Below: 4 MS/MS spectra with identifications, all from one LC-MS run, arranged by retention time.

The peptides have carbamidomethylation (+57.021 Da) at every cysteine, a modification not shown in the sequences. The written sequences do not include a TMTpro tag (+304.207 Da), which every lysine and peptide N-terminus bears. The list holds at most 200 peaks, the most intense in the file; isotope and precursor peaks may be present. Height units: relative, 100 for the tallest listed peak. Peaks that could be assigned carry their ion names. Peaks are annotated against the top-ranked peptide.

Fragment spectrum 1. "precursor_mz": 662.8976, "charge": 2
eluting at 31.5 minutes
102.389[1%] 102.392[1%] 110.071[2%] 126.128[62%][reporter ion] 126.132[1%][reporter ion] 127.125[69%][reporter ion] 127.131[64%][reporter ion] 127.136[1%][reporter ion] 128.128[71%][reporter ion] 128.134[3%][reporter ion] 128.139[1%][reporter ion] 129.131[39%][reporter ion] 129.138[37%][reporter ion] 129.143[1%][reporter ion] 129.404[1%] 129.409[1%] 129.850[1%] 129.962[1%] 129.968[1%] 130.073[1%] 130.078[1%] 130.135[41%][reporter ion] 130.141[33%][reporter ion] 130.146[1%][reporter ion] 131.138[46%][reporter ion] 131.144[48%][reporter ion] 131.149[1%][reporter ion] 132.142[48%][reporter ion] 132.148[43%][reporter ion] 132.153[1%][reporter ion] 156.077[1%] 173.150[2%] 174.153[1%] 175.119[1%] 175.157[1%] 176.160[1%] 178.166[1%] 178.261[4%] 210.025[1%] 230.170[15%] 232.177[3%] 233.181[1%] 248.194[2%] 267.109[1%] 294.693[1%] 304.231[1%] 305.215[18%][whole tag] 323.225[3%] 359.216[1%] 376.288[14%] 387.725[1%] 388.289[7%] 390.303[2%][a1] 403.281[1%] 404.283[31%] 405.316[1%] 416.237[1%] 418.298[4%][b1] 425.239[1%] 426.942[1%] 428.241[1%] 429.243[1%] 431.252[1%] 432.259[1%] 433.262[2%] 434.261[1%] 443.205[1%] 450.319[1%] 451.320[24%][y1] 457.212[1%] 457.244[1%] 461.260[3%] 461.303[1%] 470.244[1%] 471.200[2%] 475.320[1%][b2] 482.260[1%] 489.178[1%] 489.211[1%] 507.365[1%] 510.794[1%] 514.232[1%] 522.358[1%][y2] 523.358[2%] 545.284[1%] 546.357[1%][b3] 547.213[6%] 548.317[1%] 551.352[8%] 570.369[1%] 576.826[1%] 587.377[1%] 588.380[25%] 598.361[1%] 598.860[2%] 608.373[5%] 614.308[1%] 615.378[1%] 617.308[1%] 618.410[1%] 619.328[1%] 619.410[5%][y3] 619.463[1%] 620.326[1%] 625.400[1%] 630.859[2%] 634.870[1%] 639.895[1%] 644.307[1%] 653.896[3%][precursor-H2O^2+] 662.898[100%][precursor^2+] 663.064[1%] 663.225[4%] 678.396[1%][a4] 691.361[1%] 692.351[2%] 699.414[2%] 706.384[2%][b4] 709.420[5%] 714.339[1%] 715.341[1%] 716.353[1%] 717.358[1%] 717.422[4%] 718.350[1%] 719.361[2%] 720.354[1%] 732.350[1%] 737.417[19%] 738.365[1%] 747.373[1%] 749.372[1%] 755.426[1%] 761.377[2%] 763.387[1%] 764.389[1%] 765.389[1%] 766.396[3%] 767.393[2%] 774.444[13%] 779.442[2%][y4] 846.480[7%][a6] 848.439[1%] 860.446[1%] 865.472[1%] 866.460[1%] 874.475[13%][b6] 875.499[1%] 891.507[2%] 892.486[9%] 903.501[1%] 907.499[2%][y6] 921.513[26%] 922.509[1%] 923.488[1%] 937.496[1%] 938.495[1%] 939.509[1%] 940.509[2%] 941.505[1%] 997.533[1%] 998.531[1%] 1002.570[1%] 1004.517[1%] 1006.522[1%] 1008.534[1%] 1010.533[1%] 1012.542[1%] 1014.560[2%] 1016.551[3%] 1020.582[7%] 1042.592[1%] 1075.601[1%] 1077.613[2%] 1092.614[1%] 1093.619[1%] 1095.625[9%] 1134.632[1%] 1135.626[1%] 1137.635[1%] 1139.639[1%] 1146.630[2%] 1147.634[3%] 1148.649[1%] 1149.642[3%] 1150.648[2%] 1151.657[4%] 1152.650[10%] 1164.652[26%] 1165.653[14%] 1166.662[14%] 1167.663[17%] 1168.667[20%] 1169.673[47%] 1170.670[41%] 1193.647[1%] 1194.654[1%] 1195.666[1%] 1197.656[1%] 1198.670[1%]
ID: IGACPAK
Assignment confidence: 90%
PTMs: only the fixed ones; Backbone bonds with an ion: 6 of 6; Source protein: Antileukoproteinase (Slpi, P97430); Order taken from the database: none

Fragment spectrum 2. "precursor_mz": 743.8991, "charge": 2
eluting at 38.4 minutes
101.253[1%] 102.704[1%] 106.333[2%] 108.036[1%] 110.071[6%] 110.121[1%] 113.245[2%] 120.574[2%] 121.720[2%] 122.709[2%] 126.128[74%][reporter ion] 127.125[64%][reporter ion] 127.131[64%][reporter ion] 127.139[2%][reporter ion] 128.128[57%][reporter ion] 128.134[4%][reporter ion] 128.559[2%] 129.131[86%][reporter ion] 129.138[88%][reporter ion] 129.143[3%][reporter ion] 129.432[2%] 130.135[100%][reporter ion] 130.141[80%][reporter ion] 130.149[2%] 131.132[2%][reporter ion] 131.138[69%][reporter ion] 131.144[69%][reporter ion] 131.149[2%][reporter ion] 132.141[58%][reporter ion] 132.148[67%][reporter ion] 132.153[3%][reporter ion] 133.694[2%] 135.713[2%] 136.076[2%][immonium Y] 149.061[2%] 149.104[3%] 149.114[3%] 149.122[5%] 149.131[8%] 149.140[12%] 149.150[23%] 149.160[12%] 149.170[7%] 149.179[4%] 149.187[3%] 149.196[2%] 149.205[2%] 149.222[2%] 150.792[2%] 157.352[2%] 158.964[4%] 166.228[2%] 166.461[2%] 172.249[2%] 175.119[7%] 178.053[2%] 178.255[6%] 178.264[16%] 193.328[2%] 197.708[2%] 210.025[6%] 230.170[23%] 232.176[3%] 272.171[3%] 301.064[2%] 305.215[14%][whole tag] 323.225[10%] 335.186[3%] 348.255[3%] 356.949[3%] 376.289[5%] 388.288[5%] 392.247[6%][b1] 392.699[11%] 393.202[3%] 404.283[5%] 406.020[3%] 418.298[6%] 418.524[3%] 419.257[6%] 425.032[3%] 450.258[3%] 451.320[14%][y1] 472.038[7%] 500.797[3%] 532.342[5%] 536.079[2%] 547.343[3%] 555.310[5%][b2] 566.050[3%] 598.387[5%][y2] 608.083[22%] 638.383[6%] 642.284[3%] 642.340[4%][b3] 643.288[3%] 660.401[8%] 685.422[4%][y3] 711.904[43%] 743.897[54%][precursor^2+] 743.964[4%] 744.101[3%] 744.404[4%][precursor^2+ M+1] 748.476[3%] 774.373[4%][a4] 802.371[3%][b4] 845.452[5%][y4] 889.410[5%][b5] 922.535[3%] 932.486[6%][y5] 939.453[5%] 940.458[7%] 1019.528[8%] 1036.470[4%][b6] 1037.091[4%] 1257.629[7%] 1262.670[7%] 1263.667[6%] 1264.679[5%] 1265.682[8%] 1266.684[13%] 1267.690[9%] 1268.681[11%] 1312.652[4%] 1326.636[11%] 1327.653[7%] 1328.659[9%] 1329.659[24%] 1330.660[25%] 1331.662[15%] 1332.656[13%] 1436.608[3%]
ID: SYSCSFK
Assignment confidence: 90%
PTMs: only the fixed ones; Backbone bonds with an ion: 6 of 6; Source protein: AN1-type zinc finger protein 1 (Zfand1, Q8BFR6); Order taken from the database: none

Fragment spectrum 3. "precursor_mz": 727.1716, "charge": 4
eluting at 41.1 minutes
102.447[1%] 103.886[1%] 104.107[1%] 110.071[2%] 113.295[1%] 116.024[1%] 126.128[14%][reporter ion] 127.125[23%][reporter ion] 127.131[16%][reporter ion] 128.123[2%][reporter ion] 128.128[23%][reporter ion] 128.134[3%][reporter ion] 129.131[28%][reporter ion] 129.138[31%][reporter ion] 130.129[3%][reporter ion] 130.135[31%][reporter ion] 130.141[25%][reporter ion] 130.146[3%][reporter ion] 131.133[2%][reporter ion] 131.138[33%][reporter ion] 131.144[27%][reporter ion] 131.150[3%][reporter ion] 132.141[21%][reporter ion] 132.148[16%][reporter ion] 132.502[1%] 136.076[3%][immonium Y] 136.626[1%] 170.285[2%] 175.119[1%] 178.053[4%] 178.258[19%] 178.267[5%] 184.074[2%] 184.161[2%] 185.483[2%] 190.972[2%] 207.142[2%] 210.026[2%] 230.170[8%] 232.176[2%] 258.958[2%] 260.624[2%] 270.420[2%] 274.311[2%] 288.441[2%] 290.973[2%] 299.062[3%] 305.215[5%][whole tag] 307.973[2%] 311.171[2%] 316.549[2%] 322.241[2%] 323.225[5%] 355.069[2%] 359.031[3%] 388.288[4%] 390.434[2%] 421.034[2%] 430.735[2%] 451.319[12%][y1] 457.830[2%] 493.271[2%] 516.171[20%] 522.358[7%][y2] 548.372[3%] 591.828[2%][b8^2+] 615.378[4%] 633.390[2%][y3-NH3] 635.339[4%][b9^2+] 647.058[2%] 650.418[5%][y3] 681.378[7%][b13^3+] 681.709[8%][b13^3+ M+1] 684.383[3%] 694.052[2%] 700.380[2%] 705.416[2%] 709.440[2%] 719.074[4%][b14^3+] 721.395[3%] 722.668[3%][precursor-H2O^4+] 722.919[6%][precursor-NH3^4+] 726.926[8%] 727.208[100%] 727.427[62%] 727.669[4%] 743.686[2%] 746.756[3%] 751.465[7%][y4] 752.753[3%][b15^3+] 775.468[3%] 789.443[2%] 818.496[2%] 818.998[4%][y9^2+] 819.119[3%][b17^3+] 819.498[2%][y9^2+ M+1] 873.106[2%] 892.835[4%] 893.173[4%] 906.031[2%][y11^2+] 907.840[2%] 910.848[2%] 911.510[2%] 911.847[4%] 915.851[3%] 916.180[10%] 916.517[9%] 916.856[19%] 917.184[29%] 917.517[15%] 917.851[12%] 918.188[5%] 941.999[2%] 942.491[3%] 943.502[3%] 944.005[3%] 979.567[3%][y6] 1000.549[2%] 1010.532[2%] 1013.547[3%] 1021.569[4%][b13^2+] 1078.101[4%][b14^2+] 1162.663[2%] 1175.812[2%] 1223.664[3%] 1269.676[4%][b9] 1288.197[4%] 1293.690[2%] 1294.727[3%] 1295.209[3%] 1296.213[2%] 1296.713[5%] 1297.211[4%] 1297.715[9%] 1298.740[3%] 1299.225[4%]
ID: RYPSSISSSPQKDLTQAK
Assignment confidence: 99%
PTMs: only the fixed ones; Backbone bonds with an ion: 9 of 17; Order taken from the database: R1-S7, P10-K12

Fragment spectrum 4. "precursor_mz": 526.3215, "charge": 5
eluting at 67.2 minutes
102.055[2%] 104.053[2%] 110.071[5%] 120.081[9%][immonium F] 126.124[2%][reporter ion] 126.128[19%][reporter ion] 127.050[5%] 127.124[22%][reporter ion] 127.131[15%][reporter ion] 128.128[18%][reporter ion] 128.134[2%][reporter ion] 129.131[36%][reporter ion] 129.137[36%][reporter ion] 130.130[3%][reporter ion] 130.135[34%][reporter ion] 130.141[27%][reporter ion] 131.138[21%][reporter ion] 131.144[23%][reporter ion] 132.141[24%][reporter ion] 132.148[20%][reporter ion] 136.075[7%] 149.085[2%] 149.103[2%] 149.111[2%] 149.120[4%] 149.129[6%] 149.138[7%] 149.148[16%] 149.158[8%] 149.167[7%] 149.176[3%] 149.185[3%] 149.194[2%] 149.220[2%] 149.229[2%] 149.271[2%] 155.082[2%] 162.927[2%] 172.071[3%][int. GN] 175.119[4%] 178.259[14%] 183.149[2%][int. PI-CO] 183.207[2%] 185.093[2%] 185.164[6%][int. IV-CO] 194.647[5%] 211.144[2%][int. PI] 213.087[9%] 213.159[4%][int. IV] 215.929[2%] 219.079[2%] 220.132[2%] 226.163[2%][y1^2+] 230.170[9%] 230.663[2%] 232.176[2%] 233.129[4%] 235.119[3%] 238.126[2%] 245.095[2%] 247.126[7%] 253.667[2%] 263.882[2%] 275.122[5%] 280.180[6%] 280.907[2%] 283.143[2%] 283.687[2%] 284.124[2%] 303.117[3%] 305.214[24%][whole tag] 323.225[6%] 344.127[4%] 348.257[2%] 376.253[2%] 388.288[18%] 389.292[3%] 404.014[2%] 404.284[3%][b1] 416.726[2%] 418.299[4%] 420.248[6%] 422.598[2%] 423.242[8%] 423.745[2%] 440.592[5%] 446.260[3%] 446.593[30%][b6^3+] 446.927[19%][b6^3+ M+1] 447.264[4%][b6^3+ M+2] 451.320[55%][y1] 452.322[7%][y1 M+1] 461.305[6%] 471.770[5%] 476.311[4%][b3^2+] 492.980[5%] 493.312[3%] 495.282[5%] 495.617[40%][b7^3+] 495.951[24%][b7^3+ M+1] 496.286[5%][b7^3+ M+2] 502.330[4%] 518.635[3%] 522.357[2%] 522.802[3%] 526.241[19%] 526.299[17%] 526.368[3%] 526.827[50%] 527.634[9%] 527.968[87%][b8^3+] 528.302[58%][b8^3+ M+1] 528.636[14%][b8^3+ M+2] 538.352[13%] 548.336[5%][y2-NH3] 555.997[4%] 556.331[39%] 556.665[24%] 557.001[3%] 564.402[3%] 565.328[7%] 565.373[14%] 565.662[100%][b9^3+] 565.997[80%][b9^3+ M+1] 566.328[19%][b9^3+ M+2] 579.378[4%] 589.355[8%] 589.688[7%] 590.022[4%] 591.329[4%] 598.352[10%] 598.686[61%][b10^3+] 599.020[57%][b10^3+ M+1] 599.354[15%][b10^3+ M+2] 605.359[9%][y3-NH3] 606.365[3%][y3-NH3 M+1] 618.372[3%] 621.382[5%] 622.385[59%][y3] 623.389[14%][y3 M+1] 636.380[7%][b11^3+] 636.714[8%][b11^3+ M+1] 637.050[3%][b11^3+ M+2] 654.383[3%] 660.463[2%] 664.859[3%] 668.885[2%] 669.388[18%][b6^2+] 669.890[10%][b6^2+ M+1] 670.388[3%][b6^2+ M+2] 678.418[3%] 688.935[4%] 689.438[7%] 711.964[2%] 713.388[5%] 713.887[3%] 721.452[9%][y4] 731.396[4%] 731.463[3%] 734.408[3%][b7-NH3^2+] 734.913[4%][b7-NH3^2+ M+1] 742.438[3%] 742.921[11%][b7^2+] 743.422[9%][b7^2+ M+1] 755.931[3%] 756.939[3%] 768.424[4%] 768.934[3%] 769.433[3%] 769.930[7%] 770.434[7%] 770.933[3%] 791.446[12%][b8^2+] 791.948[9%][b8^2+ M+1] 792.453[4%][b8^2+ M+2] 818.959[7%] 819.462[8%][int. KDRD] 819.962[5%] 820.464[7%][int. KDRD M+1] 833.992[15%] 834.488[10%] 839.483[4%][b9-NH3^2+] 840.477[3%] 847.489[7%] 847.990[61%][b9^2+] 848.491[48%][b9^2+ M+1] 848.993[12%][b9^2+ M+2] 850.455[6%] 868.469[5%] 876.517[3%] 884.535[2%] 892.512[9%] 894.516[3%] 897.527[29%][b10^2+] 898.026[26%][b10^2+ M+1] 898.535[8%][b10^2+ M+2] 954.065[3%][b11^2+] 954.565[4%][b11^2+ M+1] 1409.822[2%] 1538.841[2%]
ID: VKDRDDFPIVLVGNK
Assignment confidence: 99%
PTMs: only the fixed ones; Backbone bonds with an ion: 10 of 14; Source protein: Ras-related protein R-Ras (Rras, P10833); Order taken from the database: K2-D3, R4-D6, G13-N14

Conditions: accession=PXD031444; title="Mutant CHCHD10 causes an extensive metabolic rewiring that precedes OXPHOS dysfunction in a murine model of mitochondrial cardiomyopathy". Sample: Mus musculus. Experimental condition: material: heart. Proteins were cut into peptides with trypsin. Note that the data were acquired on Orbitrap Fusion Lumos with HCD fragmentation.